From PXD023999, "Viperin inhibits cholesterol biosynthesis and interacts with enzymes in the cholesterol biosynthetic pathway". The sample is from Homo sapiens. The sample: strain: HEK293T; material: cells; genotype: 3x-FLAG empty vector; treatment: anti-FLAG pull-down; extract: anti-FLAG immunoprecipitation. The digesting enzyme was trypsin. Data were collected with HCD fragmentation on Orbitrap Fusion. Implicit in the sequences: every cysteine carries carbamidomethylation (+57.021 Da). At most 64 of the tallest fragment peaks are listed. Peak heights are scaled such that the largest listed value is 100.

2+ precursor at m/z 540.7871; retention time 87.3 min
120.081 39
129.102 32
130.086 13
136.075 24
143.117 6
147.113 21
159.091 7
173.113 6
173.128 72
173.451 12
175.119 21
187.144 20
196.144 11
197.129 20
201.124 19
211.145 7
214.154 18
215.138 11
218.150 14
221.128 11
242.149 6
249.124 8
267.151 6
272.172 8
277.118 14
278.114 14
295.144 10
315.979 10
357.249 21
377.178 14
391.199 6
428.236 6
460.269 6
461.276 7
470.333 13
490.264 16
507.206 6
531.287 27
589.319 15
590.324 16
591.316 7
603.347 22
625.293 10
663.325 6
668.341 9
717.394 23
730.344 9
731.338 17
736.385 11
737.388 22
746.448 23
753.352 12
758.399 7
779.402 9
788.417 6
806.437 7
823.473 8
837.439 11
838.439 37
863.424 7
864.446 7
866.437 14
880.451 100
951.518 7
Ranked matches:
1) TVYNLLSDR [confident]
Formula: C47H77N13O16; Calculated monoisotopic mass: 1079.5611 Da; Mass error: -1.4 ppm; Matched intensity: 33%; Backbone bonds with an ion: 6 of 8; Neutral mass: 1079.560 Da; Residues the ladder does not order: T1-V2, S7-D8
Labelled peaks:
120.081 39 n/a
129.102 32 n/a
130.086 13 n/a
136.075 24 imm Y
143.117 6 n/a
147.113 21 n/a
159.091 7 n/a
173.113 6 n/a
173.128 72 a2
173.451 12 n/a
175.119 21 y1
187.144 20 n/a
196.144 11 n/a
197.129 20 n/a
201.124 19 b2
211.145 7 n/a
214.154 18 n/a
215.138 11 n/a
218.150 14 n/a
221.128 11 n/a
242.149 6 n/a
249.124 8 n/a
267.151 6 n/a
272.172 8 n/a
277.118 14 n/a
278.114 14 n/a
295.144 10 n/a
315.979 10 n/a
357.249 21 n/a
377.178 14 y3
391.199 6 internal YNL
428.236 6 n/a
460.269 6 n/a
461.276 7 n/a
470.333 13 n/a
490.264 16 y4
507.206 6 n/a
531.287 27 n/a
589.319 15 n/a
590.324 16 n/a
591.316 7 b5
603.347 22 y5
625.293 10 n/a
663.325 6 n/a
668.341 9 n/a
717.394 23 y6
730.344 9 n/a
731.338 17 n/a
736.385 11 n/a
737.388 22 n/a
746.448 23 n/a
753.352 12 n/a
758.399 7 n/a
779.402 9 n/a
788.417 6 n/a
806.437 7 n/a
823.473 8 n/a
837.439 11 n/a
838.439 37 n/a
863.424 7 y7-NH3
864.446 7 n/a
866.437 14 n/a
880.451 100 y7
951.518 7 n/a